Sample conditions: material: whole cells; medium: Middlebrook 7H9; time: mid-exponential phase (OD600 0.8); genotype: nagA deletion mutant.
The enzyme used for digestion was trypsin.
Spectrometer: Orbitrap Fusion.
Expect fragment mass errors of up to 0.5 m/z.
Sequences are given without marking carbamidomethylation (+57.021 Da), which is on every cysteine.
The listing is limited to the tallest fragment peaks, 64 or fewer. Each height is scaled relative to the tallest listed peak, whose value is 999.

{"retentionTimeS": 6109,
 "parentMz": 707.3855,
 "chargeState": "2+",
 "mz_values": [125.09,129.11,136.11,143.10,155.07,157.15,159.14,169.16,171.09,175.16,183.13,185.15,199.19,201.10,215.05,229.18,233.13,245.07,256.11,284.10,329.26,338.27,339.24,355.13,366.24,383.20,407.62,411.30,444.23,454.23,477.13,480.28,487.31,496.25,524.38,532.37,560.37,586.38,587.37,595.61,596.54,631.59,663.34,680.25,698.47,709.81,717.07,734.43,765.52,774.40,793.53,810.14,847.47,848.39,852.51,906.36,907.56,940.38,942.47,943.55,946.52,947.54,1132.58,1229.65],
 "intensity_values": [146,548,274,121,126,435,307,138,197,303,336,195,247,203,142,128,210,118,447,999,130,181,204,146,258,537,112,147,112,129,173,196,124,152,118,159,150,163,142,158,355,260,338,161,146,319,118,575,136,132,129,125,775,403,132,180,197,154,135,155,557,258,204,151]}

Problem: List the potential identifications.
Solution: AIPWVLAWSQSR, probability 0.99

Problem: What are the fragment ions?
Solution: 157.15 a2 or y1-H2O; 159.14 immonium W; 175.16 y1; 185.15 b2; 477.13 y4; 663.34 y5; 698.47 precursor-H2O 2+; 734.43 y6; 847.47 y7; 848.39 y7 iso1; 946.52 y8; 947.54 y8 iso1; 1132.58 y9; 1229.65 y10

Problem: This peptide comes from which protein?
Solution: Phosphoenolpyruvate carboxylase (ppc, A0QWX4), residues 764 to 775.

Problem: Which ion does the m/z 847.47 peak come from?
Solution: At m/z 847.47 the ion is y7, which denotes the last 7 residues (LAWSQSR), charge 1+.

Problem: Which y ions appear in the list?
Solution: y1, y4, y5, y6, y7, y8, y9 and y10.